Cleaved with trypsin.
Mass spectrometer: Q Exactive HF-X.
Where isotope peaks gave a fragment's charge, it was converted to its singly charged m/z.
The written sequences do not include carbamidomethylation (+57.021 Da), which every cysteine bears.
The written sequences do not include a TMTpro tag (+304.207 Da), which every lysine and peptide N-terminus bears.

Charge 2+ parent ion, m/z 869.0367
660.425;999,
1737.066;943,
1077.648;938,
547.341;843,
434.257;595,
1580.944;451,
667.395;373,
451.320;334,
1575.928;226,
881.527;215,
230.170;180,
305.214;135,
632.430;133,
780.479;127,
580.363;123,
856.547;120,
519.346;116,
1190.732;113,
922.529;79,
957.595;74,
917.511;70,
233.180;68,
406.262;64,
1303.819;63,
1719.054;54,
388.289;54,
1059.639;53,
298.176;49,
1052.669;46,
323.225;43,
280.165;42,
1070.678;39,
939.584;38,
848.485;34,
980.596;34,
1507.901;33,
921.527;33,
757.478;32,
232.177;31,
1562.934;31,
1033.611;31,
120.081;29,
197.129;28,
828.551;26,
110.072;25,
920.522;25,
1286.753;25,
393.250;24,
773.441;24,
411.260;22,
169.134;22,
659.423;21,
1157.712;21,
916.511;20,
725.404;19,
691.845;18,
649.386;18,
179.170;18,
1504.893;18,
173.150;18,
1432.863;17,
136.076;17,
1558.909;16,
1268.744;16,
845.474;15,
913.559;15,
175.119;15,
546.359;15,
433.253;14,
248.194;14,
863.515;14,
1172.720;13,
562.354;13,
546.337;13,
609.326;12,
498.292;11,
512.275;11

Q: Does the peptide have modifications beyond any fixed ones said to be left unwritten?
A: Yes. To be listed: deamidation on Q9.

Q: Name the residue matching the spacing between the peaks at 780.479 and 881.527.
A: The gap comes to 101.048. The residue that fits is threonine (T), residue mass 101.048.

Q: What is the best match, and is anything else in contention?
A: EIIPVTISQ[Deamidated]K (prob. 99%)

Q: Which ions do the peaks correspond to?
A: 169.134 = int. PV-CO; 197.129 = int. PV; 280.165 = int. PVT-H2O; 298.176 = int. PVT; 305.214 = intact tag; 406.262 = a1; 411.260 = int. IPVT; 434.257 = b1; 451.320 = y1; 498.292 = int. PVTIS; 519.346 = a2; 547.341 = b2; 562.354 = y2-H2O; 580.363 = y2; 632.430 = a3; 649.386 = y3-H2O; 660.425 = b3; 667.395 = y3; 757.478 = b4; 780.479 = y4; 828.551 = a5; 856.547 = b5; 863.515 = y5-H2O; 881.527 = y5; 939.584 = b6-H2O; 957.595 = b6; 980.596 = y6; 1052.669 = b7-H2O; 1059.639 = y7-H2O; 1070.678 = b7; 1077.648 = y7; 1157.712 = b8; 1172.720 = y8-H2O; 1190.732 = y8; 1268.744 = b9-H2O; 1286.753 = b9; 1303.819 = y9; 1737.066 = precursor

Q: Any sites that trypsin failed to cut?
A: No missed sites.

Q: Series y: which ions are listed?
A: y1, y2, y3, y4, y5, y6, y7, y8 and y9.

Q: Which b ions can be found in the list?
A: b1, b2, b3, b4, b5, b6, b7, b8 and b9.

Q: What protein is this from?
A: acetyl-CoA C-acetyltransferase (ACAT1, A0A9F2R6Q9), residues 222 to 231.